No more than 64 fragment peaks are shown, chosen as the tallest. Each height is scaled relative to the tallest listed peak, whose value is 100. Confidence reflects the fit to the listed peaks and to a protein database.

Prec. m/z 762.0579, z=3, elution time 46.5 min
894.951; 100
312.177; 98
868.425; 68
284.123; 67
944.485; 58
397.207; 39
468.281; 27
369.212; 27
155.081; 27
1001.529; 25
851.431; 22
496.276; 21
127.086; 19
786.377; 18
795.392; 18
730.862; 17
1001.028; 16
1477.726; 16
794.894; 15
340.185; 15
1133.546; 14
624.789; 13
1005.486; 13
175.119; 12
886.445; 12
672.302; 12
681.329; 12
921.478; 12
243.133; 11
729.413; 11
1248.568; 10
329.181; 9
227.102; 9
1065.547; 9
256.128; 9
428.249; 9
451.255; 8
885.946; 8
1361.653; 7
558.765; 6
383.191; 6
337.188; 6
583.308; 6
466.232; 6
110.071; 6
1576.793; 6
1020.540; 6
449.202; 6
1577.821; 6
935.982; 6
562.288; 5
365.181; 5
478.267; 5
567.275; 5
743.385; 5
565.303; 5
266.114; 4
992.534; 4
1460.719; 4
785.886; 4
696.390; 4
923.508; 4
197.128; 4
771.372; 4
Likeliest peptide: GPELVSLQVLDQHPVGTSDHR 99%
Modifications: none
Molecular formula: C98H158N30O33
Calculated monoisotopic mass: 2283.1608 Da
Precursor error: -3.9 ppm
Cleavages seen: 16 of 20
Species: Homo sapiens
Neutral mass: 2283.152 Da
Residues whose order the peaks leave open: G1-P2, G16-D19
Annotation:
175.119,y1 +R
312.177,y2 +H
672.302,y6
771.372,y7 +V
868.425,y8 +P
1005.486,y9 +H
1133.546,y10 +Q
567.275,y10^2
1248.568,y11 +D
624.789,y11^2
1361.653,y12 +L
681.329,y12^2
1460.719,y13 +V
730.862,y13^2
794.894,y14^2 +Q
851.431,y15^2 +L
894.951,y16^2 +S
944.485,y17^2 +V
1001.028,y18^2 +L
1065.547,y19^2 +E
155.081,b2 +GP
284.123,b3 +E
397.207,b4 +L
496.276,b5 +V
583.308,b6 +S
696.390,b7 +L
558.765,y10-17^2
785.886,y14-18^2
786.377,y14-17^2
885.946,y16-18^2
886.445,y16-17^2
266.114,b3-18
478.267,b5-18
127.086,a2
256.128,a3
369.212,a4
468.281,a5
197.128,int(PV)
227.102,int(PE)
243.133,int(EL)
329.181,int(SLQ)
340.185,int(PEL)
428.249,int(VSLQ)
110.071,imm H
795.392,y14^2 13C
1001.529,y18^2 13C

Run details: Origin (species): Homo sapiens. Precursor fragmentation: HCD.